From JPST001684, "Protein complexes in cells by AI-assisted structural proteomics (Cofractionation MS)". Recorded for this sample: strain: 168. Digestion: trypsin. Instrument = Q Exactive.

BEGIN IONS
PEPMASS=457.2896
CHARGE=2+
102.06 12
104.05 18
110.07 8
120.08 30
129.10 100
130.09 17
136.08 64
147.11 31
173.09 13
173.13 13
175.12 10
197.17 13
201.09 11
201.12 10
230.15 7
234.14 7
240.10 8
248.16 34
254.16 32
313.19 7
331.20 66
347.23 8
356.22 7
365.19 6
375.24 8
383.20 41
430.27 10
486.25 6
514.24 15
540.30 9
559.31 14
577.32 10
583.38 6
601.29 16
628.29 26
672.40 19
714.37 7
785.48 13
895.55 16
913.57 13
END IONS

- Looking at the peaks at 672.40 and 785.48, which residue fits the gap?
  Gap: 113.08 | Match: leucine or isoleucine (L/I) | Residue mass: 113.08

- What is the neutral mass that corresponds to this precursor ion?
  912.565 Da, i.e. (m/z − 1.00728) × 2.

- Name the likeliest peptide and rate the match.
  KLIEVPSK (very high)

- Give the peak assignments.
  129.10 -> y1-H2O, 331.20 -> y3, 147.11 -> y1, 672.40 -> y6, 130.09 -> y1-NH3, 559.31 -> y5, 785.48 -> y7, 913.57 -> parent, 102.06 -> imm(E), 430.27 -> y4, 375.24 -> b7-H2O 2+, 313.19 -> y3-H2O, 356.22 -> internal LIE, 234.14 -> y2, 583.38 -> b5

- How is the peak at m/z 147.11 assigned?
  m/z 147.11, ion y1, the last residue (K), charge 1+.

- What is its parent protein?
  Segregation and condensation protein B (scpB, P35155), residues 81 to 88.

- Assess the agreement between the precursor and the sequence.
  Calculated m/z: 457.2895; error: +0.3 ppm.